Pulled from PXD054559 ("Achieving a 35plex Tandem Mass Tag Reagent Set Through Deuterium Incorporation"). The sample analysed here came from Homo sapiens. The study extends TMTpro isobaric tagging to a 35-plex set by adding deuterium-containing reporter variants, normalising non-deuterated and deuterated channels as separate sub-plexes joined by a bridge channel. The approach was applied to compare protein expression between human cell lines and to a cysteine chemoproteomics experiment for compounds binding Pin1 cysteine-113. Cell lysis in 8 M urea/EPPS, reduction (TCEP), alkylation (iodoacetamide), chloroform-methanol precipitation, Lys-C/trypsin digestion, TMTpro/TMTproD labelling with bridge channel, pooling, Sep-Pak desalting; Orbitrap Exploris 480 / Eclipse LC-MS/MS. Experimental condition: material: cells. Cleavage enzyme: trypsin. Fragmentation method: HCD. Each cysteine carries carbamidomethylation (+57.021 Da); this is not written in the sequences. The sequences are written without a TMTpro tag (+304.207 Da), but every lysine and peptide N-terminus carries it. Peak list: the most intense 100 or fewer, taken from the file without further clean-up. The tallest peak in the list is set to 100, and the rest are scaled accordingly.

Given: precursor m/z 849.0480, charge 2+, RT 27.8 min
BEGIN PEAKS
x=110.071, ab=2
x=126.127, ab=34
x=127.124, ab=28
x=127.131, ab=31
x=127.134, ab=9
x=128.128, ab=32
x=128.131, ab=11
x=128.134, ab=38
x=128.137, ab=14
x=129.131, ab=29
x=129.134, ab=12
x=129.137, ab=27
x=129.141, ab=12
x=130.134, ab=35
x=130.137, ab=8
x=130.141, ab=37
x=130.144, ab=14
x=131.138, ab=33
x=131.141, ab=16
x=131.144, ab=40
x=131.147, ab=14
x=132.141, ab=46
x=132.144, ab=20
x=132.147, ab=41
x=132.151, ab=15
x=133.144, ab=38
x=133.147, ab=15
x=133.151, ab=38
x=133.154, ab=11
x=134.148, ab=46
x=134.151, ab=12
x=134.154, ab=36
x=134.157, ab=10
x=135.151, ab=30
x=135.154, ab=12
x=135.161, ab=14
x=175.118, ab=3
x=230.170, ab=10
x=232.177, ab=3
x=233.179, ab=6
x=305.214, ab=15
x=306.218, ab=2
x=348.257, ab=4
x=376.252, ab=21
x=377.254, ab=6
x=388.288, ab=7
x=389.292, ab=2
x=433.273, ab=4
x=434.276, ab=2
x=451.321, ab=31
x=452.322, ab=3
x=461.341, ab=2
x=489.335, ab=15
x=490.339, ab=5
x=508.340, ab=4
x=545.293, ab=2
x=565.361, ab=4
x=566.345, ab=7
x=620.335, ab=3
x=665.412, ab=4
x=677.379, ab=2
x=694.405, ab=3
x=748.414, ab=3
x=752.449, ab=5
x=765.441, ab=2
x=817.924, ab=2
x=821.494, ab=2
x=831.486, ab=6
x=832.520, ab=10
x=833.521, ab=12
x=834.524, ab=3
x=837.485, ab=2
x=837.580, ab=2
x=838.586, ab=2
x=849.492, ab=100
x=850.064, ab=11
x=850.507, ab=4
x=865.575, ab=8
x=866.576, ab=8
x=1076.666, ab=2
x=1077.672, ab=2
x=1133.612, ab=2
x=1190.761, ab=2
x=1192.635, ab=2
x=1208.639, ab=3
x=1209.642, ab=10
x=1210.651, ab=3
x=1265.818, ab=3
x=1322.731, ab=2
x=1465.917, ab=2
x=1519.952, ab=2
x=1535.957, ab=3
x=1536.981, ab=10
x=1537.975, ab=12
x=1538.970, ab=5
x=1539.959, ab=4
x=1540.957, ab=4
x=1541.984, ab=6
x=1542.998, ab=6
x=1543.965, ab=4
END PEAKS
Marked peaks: {"451.321": "y1 +K", "508.340": "y2 +G", "832.520": "y5 +PNL", "433.273": "b1 +Q", "865.575": "b2 +K", "1076.666": "b4 +PN", "837.580": "a2", "305.214": "whole tag", "126.127": "reporter ion", "127.124": "reporter ion", "127.131": "reporter ion", "127.134": "reporter ion", "128.128": "reporter ion", "128.131": "reporter ion", "128.134": "reporter ion", "128.137": "reporter ion", "129.131": "reporter ion", "129.134": "reporter ion", "129.137": "reporter ion", "129.141": "reporter ion", "130.134": "reporter ion", "130.137": "reporter ion", "130.141": "reporter ion", "130.144": "reporter ion", "131.138": "reporter ion", "131.141": "reporter ion", "131.144": "reporter ion", "131.147": "reporter ion", "132.141": "reporter ion", "132.144": "reporter ion", "132.147": "reporter ion", "132.151": "reporter ion", "133.144": "reporter ion", "133.147": "reporter ion", "133.151": "reporter ion", "133.154": "reporter ion", "134.148": "reporter ion", "134.151": "reporter ion", "134.154": "reporter ion", "134.157": "reporter ion", "135.151": "reporter ion", "135.154": "reporter ion", "135.161": "reporter ion", "306.218": "whole tag 13C", "434.276": "b1 13C", "452.322": "y1 13C", "838.586": "a2 13C", "866.576": "b2 13C", "1077.672": "b4 13C"}
Potential peptides:
1) QKPNLGK	0.95
Elemental formula: C58[13C]21H136N14[15N]6O19
Error: -0.2 ppm
Matched intensity: 73%
Bond coverage: 5 of 6
Stretches of unproven order: P3-N4